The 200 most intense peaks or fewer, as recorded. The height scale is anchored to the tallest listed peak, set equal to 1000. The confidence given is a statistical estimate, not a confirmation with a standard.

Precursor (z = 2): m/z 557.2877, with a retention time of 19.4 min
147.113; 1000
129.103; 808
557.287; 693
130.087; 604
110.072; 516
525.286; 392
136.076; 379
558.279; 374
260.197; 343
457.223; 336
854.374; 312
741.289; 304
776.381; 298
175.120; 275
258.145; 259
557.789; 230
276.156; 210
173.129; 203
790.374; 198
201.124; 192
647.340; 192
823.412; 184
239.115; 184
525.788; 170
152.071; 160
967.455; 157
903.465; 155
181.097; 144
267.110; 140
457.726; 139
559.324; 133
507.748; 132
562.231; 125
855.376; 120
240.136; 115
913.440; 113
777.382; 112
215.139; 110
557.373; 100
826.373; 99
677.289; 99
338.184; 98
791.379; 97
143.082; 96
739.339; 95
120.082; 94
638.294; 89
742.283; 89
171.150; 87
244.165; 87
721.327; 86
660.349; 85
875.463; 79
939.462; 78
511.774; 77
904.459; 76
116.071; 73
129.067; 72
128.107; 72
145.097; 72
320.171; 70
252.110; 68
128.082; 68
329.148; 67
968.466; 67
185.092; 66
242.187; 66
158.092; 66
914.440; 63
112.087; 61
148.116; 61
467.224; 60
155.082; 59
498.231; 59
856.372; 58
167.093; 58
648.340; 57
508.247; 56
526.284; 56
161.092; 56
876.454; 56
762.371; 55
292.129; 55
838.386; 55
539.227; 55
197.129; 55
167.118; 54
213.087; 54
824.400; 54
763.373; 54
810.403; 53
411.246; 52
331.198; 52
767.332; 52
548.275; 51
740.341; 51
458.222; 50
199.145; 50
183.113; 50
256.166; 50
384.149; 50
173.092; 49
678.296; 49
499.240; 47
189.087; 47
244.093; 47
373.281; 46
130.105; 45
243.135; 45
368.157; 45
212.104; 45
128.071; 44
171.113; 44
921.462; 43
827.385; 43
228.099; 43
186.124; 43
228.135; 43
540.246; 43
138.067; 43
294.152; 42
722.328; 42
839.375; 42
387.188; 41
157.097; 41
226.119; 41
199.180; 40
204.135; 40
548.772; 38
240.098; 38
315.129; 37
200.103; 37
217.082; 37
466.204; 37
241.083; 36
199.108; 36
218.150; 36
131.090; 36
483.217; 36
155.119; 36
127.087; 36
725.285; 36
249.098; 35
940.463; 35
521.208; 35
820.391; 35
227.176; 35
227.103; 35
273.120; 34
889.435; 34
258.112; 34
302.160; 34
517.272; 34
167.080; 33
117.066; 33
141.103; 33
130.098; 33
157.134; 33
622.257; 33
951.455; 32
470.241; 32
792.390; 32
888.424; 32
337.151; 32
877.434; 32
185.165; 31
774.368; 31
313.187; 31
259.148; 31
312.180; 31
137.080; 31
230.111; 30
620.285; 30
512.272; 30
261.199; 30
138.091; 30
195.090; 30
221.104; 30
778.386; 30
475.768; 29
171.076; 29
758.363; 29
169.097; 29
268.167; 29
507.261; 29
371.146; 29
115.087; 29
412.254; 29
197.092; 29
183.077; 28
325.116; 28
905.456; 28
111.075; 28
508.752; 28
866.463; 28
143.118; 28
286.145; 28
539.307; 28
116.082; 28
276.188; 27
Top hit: VTHEGNTVEK (good, 90%)
Modifications: none
Monoisotopic mass: 1112.5462 Da
Mass error: +13.1 ppm
Intensity explained: 37%
Bonds covered: 8 of 9
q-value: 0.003
Interpreted peaks: 110.072 [immonium H], 111.075 [immonium H 13C], 129.103 [y1-H2O], 130.087 [y1-NH3], 130.105 [y1-H2O 13C], 131.090 [y1-NH3 13C], 147.113 [y1], 148.116 [y1 13C], 173.129 [a2], 183.113 [b2-H2O], 201.124 [b2], 258.145 [y2-H2O], 259.148 [y2-H2O 13C], 273.120 [int GNT], 276.156 [y2], 320.171 [b3-H2O], 338.184 [b3], 368.157 [int THE], 457.223 [y8++], 457.726 [y8++ 13C], 467.224 [b4], 507.748 [y9++], 508.247 [y9++ 13C], 508.752 [y9++ 13C2], 548.275 [precursor-H2O++], 548.772 [precursor-H2O++ 13C], 620.285 [b6-H2O], 638.294 [b6], 647.340 [y6], 648.340 [y6 13C], 721.327 [b7-H2O], 722.328 [b7-H2O 13C], 739.339 [b7], 740.341 [b7 13C], 758.363 [y7-H2O], 776.381 [y7], 777.382 [y7 13C], 778.386 [y7 13C2], 820.391 [b8-H2O], 913.440 [y8], 914.440 [y8 13C], 939.462 [a9], 940.463 [a9 13C], 967.455 [b9], 968.466 [b9 13C]

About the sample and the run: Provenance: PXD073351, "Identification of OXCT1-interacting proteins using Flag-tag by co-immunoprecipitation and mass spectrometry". Sample: Homo sapiens. Sample details: strain: Huh7; material: cells; extract: Flag immunoprecipitate, in-gel trypsin digest. The peptides result from digestion with trypsin. Instrument used: Q Exactive HF-X. Fragmentation used: HCD.